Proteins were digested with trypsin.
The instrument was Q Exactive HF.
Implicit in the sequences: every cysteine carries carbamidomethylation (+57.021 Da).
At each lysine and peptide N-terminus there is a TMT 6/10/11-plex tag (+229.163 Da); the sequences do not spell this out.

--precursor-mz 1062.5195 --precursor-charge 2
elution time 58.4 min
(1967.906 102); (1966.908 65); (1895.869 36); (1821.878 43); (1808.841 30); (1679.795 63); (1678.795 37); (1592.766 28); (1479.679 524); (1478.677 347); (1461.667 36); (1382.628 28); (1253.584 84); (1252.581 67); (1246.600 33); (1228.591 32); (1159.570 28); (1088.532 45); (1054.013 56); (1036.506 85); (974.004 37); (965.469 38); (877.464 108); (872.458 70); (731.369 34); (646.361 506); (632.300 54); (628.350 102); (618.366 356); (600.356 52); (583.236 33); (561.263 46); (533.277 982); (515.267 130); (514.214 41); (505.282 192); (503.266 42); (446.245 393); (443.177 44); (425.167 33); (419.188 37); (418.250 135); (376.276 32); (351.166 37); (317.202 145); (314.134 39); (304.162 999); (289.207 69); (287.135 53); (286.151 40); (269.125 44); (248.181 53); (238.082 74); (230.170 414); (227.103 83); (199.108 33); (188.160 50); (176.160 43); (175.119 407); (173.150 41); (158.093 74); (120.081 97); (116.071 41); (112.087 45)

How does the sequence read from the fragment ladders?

The precursor ion (m/z 1062.5195, charge 2+) has a neutral mass of 2123.024 Da.

From a start of water plus a proton (19.018), the y ions read from the C-terminal end:
y1 175.119: +156.101 = R
y2 304.162: +129.043 = E
y3 419.188: +115.026 = D
y5 561.263: +142.075 = tentatively A + A
y6 632.300: +71.037 = A
y7 731.369: +99.069 = V
y9 965.469: +234.100 = possibly A + Y, or F + S, or H + P
y10 1036.506: +71.037 = A
y12 1252.581: +216.075 = possibly D + T, or E + S
y14 1478.677: +226.096 = possibly E + P
y16 1678.795: +200.118 = possibly L/I + S, or T + V
What is left from the last y ion to MH+: 445.24 = possibly D + T, or E + S, after taking off the terminal +229.16

b ions: N-terminus first, starting mass one proton (1.007):
b1 317.202: +316.195 = S with the terminal +229.16
b2 446.245: +129.043 = E
b3 533.277: +87.032 = S
b4 646.361: +113.084 = L/I
b6 872.458: +226.097 = possibly E + P
b8 1088.532: +216.074 = possibly D + T, or E + S
b9 1159.570: +71.038 = A
b10 1246.600: +87.030 = S

Across the two ladders, b 1246.600 to the complement of y 731.369: 147.07 = F

Partial sequence: SESL(226.097 Da)(216.074 Da)ASFVA(142.075 Da)DER. Read L as L or I.

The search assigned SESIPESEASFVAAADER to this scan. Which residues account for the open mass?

226.097 = PE (calculated 226.095)
216.074 = SE (calculated 216.075)
142.075 = AA (calculated 142.074)
Whole peptide: calculated 2123.022 Da, measured 2123.024.

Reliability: 0.99
Assignments:
- 112.09: imm. R-NH3
- 120.08: imm. F
- 158.09: y1-NH3
- 175.12: y1
- 199.11: PE-CO internal
- 227.10: PE internal
- 230.17: intact tag
- 286.15: y2-H2O
- 287.14: y2-NH3
- 289.21: a1
- 304.16: y2
- 314.13: PES internal
- 317.20: b1
- 418.25: a2
- 419.19: y3
- 443.18: PESE internal
- 446.25: b2
- 505.28: a3
- 514.21: PESEA internal
- 515.27: b3-H2O
- 533.28: b3
- 561.26: y5
- 618.37: a4
- 628.35: b4-H2O
- 632.30: y6
- 646.36: b4
- 731.37: y7
- 872.46: b6
- 965.47: y9
- 1036.51: y10
- 1054.01: parent-NH3²⁺
- 1088.53: b8
- 1159.57: b9
- 1228.59: b10-H2O
- 1246.60: b10
- 1252.58: y12
- 1253.58: y12 M+1
- 1478.68: y14
- 1479.68: y14 M+1
- 1678.80: y16
- 1679.80: y16 M+1